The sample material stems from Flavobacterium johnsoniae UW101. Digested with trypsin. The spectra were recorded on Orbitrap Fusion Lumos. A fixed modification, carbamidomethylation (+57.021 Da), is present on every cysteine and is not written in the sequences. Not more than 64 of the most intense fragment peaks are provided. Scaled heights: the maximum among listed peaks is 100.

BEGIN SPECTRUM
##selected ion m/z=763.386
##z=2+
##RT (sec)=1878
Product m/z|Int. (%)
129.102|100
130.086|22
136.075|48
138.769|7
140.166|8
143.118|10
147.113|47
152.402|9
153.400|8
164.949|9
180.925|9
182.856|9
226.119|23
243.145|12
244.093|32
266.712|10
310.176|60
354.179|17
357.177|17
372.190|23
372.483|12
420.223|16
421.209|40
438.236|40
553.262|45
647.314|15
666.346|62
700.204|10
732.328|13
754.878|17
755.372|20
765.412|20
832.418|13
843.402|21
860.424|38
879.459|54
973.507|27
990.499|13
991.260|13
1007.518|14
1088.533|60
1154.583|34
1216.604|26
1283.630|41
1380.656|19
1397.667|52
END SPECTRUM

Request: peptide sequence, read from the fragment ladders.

With a charge of 2+, the precursor at m/z 763.386 amounts to 1524.757 Da as a neutral molecule.

y-ion ladder, read starting at the C-terminus, from H2O plus a proton (19.018):
y1 147.113: +128.095 = K
y2 310.176: +163.063 = Y
y3 438.236: +128.060 = Q
y4 553.262: +115.026 = D
y5 666.346: +113.084 = L/I
y6 765.412: +99.066 = V
y7 879.459: +114.047 = N
y8 1007.518: +128.059 = Q
y9 1154.583: +147.065 = F
y10 1283.630: +129.047 = E
y11 1397.667: +114.037 = N
Remaining mass between the last y ion and MH+: 128.10 = K

b ladder (N-terminus first), start = proton (1.007):
b2 243.145: +242.138 = a mass that would fit E + L/I, or K + N
b3 372.190: +129.045 = E
b5 647.314: +275.124 = a mass that would fit F + Q, or K + M(+15.99)
b7 860.424: +213.110 = a mass that would fit G + R, or N + V
b8 973.507: +113.083 = L/I
b9 1088.533: +115.026 = D
b10 1216.604: +128.071 = Q
Taking water and the last b ion from MH+ leaves 291.15 = a mass that would fit K + Y

The matched peptide reads KNEFQNVLDQYK and has a calculated mass of 1524.757 Da. The ladders do not distinguish L from I.

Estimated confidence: high
Peaks accounted for: y1-H2O = 129.102, y1-NH3 = 130.086, imm(Y) = 136.075, y1 = 147.113, b2-NH3 = 226.119, b2 = 243.145, internal-NE = 244.093, y2 = 310.176, b3-H2O = 354.179, internal-LDQ = 357.177, b3 = 372.190, y3-H2O = 420.223, y3-NH3 = 421.209, y3 = 438.236, y4 = 553.262, b5 = 647.314, y5 = 666.346, prec-NH3++ = 754.878, prec-NH3++ isotope = 755.372, y6 = 765.412, b7-NH3 = 843.402, b7 = 860.424, y7 = 879.459, b8 = 973.507, y8-NH3 = 990.499, y8 = 1007.518, b9 = 1088.533, y9 = 1154.583, b10 = 1216.604, y10 = 1283.630, y11-NH3 = 1380.656, y11 = 1397.667